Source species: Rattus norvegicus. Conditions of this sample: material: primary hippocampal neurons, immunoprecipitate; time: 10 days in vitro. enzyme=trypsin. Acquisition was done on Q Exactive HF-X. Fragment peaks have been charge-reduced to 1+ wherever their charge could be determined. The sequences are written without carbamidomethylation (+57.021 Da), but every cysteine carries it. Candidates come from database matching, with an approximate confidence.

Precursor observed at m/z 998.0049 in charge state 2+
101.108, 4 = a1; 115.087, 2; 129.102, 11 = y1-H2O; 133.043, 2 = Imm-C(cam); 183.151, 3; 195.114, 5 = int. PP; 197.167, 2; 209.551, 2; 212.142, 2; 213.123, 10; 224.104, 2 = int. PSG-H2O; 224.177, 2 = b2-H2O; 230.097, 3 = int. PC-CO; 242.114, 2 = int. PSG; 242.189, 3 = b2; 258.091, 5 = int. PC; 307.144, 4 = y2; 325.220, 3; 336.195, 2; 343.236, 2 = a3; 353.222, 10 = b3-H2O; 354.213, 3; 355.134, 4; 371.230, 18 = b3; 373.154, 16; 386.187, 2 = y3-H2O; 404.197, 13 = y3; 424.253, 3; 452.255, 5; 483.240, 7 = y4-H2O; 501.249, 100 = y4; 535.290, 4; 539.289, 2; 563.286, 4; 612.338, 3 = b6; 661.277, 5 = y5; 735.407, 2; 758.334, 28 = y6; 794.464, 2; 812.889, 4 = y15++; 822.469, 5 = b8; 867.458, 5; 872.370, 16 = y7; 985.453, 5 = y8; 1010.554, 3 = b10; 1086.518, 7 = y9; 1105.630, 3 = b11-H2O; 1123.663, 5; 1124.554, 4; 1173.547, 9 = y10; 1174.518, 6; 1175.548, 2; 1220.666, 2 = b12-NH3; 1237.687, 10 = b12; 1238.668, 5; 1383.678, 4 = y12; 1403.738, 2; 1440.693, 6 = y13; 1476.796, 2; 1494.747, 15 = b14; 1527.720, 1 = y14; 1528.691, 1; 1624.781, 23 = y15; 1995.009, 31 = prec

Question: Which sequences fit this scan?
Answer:
1) KLEPSGPISTINPCPPCK (0.99)

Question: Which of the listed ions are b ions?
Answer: b2, b3, b6, b8, b10, b12 and b14.

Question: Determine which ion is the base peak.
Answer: Assignment for m/z 501.249: y4, i.e. the last 4 residues (PPCK), charge 1+.

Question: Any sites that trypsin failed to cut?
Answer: Cleavage did not occur after K1; the total is 1.

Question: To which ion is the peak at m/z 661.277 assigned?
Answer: Peak m/z 661.277 -> y5: the last 5 residues (CPPCK), charge 1+.